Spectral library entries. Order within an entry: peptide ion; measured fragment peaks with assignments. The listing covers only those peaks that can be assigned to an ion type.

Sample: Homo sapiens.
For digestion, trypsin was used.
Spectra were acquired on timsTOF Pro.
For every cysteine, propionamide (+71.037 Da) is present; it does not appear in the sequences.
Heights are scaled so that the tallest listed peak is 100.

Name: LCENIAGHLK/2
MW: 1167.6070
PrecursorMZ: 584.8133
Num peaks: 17
288.137 5 b2+
379.208 8 int(IAGH)
397.258 19 y3+
418.140 7 int(CEN)
454.282 35 y4+
503.229 9 a4+
514.201 5 b4-NH3+
519.762 6 y9-NH3++
525.315 51 y5+
528.265 16 y9++
531.230 10 b4+
638.402 36 y6+
735.412 5 y7-NH3+
752.439 44 y7+
863.472 13 y8-H2O+
881.485 100 y8+
1055.535 21 y9+
Probability correct: 99%

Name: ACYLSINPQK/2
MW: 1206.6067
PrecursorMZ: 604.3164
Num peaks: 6
372.227 49 y3+
409.152 27 b3+
486.275 39 y4+
599.356 16 y5+
686.388 44 y6+
962.530 100 y8+
Probability correct: 99%